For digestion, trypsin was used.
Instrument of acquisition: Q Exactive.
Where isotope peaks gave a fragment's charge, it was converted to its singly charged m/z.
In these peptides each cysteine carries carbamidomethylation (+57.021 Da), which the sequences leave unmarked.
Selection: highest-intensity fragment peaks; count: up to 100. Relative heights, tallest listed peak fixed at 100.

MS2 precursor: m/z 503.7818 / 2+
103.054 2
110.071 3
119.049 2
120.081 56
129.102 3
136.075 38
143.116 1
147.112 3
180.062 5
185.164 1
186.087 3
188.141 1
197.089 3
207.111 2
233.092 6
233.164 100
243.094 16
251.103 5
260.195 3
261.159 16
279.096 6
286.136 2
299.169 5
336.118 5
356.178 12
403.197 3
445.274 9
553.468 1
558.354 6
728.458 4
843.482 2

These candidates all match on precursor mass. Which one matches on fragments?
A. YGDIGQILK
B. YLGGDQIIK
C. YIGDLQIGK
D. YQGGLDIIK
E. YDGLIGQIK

(E)

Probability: 99%
Peak annotations: 129.102 y1-H2O | 136.075 immonium Y | 147.112 y1 | 251.103 a2 | 260.195 y2 | 279.096 b2 | 286.136 internal DGL | 299.169 internal IGQ | 336.118 b3 | 445.274 y4 | 558.354 y5 | 728.458 y7 | 843.482 y8